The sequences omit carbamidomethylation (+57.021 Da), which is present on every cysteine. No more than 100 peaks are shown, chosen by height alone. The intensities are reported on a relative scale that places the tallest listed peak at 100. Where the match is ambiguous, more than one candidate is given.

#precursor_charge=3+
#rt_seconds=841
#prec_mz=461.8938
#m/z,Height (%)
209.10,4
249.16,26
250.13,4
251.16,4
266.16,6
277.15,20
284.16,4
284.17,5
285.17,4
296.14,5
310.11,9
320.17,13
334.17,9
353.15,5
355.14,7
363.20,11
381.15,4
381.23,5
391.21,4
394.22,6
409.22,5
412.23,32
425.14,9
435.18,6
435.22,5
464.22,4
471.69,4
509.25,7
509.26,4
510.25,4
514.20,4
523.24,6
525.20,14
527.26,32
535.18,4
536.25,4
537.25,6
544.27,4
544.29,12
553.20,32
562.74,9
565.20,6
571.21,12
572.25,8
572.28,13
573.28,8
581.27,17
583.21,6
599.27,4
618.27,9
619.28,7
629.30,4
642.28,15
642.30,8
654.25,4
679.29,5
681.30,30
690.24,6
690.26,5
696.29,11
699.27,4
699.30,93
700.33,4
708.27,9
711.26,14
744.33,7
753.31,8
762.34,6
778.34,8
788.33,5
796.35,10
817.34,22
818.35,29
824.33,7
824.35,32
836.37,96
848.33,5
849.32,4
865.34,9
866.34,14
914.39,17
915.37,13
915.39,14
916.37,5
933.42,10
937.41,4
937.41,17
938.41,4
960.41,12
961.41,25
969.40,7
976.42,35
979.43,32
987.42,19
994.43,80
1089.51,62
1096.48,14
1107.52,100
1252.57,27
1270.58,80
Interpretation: IYLGTHGDN(+0.98)GAHK
Confidence: 99%
Modifications: deamidation on N9 | Molecular formula: C60H90N18O20 | Monoisotopic mass: 1382.6579 Da | Mass error: +1.2 ppm | Backbone bonds with an ion: 10 of 12 | Protein: NADH-quinone oxidoreductase (nuoG, A0A0H3C8S6) | Protein's organism: Caulobacter vibrioides | Residues the ladder does not order: G10-A11, H12-K13
Marked peaks: y2 = 284.17; y4 = 412.23; y5 = 527.26; y6 = 642.28; y7 = 699.30; y8 = 836.37; y9 = 937.41; y10 = 994.43; y11 = 1107.52; y12 = 1270.58; b2 = 277.15; y4-H2O = 394.22; y7-H2O = 681.30; y8-H2O = 818.35; y10-H2O = 976.42; y11-H2O = 1089.51; y12-H2O = 1252.57; a2 = 249.16; internal GTH = 296.14; internal HGD = 310.11; internal YLG = 334.17; internal N(+0.98)GAH = 381.15; internal HGDN(+0.98) = 425.14; y9 M+1 = 938.41

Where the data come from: Biological source: Caulobacter vibrioides NA1000. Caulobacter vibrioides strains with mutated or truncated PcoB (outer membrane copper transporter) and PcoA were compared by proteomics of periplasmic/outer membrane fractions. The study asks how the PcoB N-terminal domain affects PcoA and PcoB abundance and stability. Recorded for this sample: strain: NA1000; medium: PYE. The proteins underwent trypsin digestion. The instrument used was timsTOF Pro.